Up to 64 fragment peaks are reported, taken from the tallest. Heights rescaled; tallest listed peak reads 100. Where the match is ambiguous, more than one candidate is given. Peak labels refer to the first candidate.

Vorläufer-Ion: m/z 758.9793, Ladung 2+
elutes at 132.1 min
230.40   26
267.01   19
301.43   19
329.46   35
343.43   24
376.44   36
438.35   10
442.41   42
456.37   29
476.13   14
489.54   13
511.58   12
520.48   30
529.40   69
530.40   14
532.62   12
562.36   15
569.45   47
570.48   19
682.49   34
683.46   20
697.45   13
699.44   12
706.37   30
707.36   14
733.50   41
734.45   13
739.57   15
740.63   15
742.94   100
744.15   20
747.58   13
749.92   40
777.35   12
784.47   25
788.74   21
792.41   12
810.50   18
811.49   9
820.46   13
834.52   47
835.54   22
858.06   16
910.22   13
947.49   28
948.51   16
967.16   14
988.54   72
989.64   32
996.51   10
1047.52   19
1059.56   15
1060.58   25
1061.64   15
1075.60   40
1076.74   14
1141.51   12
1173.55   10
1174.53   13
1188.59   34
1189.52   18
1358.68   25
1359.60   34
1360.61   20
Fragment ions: 301.43 [a1] | 329.46 [b1] | 376.44 [y1] | 442.41 [b2] | 489.54 [y2] | 529.40 [b3] | 530.40 [b3 M+1] | 697.45 [b5] | 733.50 [y4] | 734.45 [y4 M+1] | 749.92 [p-H2O^2+] | 784.47 [b6] | 820.46 [y5] | 988.54 [y7] | 989.64 [y7 M+1] | 1075.60 [y8] | 1076.74 [y8 M+1] | 1141.51 [b9] | 1188.59 [y9] | 1189.52 [y9 M+1]
Suggested sequence: [TMT6plex]-VLSPASPFLK[TMT6plex]
How sure: 0.99
PTMs: a TMT 6/10/11-plex tag on the N-terminus and a TMT 6/10/11-plex tag on K10
Calculated mass: 1515.9430 Da
Mass error: +0.7 ppm
Explained intensity: 39%
Residues the ladder does not order: P4-A5, P7-F8

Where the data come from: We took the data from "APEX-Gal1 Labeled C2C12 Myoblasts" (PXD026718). The origin of the sample is Mus musculus. The proteins had been digested by trypsin. MS instrument: Orbitrap Fusion | fragmentation: CID. Fragment tolerance: 0.5 m/z.